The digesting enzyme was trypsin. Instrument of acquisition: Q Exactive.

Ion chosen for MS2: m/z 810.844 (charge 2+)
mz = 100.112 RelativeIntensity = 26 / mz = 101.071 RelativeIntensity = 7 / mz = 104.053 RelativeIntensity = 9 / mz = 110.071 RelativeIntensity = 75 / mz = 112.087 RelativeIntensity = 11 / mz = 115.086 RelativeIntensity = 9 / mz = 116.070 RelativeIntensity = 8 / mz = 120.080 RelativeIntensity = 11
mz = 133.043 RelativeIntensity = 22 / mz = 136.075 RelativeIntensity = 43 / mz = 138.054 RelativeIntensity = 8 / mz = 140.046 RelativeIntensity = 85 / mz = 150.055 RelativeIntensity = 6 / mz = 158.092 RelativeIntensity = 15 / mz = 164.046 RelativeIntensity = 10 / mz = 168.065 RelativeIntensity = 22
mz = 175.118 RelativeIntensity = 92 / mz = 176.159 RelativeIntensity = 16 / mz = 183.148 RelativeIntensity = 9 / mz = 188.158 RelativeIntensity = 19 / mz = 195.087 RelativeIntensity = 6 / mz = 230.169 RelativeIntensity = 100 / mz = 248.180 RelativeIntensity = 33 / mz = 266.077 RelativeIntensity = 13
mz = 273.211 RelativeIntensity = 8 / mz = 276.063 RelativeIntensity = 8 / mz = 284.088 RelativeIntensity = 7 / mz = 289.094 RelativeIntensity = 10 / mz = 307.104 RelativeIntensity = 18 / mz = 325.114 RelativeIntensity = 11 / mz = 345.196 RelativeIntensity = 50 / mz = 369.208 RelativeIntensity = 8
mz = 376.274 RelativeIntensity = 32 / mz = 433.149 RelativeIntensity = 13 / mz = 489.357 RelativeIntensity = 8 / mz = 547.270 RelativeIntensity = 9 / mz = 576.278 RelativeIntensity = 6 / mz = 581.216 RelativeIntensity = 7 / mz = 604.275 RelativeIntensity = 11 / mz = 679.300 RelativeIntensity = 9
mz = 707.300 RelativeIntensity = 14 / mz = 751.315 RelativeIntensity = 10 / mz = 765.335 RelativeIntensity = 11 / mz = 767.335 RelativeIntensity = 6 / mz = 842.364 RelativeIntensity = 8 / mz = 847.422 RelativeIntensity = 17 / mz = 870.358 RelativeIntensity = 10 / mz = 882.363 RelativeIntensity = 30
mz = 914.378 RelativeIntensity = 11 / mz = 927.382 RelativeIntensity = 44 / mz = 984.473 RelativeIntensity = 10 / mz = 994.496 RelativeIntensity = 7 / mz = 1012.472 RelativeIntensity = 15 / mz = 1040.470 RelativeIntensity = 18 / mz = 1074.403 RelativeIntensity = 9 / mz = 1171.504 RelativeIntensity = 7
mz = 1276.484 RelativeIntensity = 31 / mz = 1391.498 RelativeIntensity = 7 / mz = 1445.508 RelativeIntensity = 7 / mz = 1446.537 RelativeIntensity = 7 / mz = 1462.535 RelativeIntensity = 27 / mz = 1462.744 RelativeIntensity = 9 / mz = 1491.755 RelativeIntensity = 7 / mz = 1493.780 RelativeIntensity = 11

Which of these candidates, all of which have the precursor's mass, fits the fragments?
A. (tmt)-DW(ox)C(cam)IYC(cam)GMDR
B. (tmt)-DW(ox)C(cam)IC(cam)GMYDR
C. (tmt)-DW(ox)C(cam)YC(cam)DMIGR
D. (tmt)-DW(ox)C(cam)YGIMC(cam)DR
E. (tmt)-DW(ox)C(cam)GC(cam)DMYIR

D: (tmt)-DW(ox)C(cam)YGIMC(cam)DR. Matched b and y ion counts: 7 for A, 7 for B, 9 for C, 13 for D and 7 for E.

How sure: 90%
What each peak is: 175.118 y1 +R | 581.216 y4 +MC(cam)D | 751.315 y6 +GI | 914.378 y7 +Y | 1074.403 y8 +C(cam) | 1276.484 y9 +W(ox) | 345.196 b1 +(tmt)-D | 547.270 b2 +W(ox) | 707.300 b3 +C(cam) | 870.358 b4 +Y | 927.382 b5 +G | 1040.470 b6 +I | 1171.504 b7 +M | 158.092 y1-NH3 | 433.149 y3-NH3 | 679.300 a3 | 842.364 a4 | 1012.472 a6 | 104.053 M immonium | 112.087 R-NH3 immonium | 133.043 C(cam) immonium | 136.075 Y immonium | 230.169 tag ion